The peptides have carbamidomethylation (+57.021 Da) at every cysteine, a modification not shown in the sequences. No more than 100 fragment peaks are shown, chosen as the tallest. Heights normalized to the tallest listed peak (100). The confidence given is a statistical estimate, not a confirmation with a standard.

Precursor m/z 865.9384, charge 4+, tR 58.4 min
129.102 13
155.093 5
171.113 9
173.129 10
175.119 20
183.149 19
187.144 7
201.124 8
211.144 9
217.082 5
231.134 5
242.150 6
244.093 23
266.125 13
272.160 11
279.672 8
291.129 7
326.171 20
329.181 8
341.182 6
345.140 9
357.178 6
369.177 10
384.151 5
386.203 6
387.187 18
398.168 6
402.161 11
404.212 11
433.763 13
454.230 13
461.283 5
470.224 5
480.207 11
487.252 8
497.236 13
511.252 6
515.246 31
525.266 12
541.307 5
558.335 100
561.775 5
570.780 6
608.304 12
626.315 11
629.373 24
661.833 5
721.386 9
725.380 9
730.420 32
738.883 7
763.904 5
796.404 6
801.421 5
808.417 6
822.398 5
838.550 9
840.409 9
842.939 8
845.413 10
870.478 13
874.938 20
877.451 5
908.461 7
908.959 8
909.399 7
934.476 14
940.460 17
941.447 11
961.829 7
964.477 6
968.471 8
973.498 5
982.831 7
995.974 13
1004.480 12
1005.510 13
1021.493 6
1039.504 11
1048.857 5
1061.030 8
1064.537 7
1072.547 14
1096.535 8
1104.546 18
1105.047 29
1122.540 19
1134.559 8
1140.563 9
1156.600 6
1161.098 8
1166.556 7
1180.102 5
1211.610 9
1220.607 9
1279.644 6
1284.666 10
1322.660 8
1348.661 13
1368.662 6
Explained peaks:
175.119 y1 +R
461.283 y4 +GTK
558.335 y5 +P
279.672 y5^2
629.373 y6 +A
730.420 y7 +T
877.451 y8 +M(+15.99)
934.476 y9 +G
1005.510 y10 +A
1220.607 y12 +SQ
1348.661 y14 +GA
738.883 y15^2 +K
874.938 y18^2 +GTN
940.460 y19^2 +M
1004.480 y20^2 +Q
1061.030 y21^2 +L
1104.546 y22^2 +S
1161.098 y23^2 +I
1211.610 y24^2 +T
1368.662 y27^2 +DQA
982.831 y29^3 +PL
171.113 b2 +LG
272.160 b3 +T
387.187 b4 +D
515.246 b5 +Q
725.380 b7 +PL
840.409 b8 +D
968.471 b9 +Q
1039.504 b10 +A
541.307 y5-NH3
870.478 y9-CH4SO
1156.600 y12-CH4SO
1284.666 y14-CH4SO
842.939 y18-CH4SO^2
908.461 y19-CH4SO^2
995.974 y20-NH3^2
1072.547 y22-CH4SO^2
369.177 b4-H2O
497.236 b5-H2O
822.398 b8-H2O
1021.493 b10-H2O
1122.540 b11-H2O
1322.660 b13-H2O
487.252 a5
173.129 internal IS-CO
183.149 internal PL-CO
201.124 internal IS
211.144 internal PL
217.082 internal TD
242.150 internal LQ
244.093 internal DQ
326.171 internal PLD
329.181 internal SLQ
345.140 internal TDQ
357.178 internal LDQ
402.161 internal GTDQ
454.230 internal DQPL
525.266 internal PLDQA
626.315 internal PLDQAT
908.959 y19-CH4SO^2 iso1
1105.047 y22^2 iso1
Best candidate: LGTDQPLDQATISLQMGTNKGASQAGM(+15.99)TAPGTKR
Estimated confidence: 99%
Modifications: oxidation on M27; Elemental formula: C142H242N44O52S2; Theoretical neutral mass: 3459.7086 Da; Precursor mass error: +4.6 ppm; Bond coverage: 25 of 33; Neutral mass: 3459.724 Da; Residues the ladder does not order: L1-G2, P6-L7, G17-N19, G21-A22, S23-Q24, G31-K33

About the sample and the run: Sample species: Homo sapiens. Sample details: clinical group: histologically normal; time: adult; material: gallbladder; extract: basic reversed-phase peptide fractionation; method: basic reversed-phase fractionation, LTQ Orbitrap Elite; fraction: 15. The digestion used trypsin. Note that fragmentation was by HCD.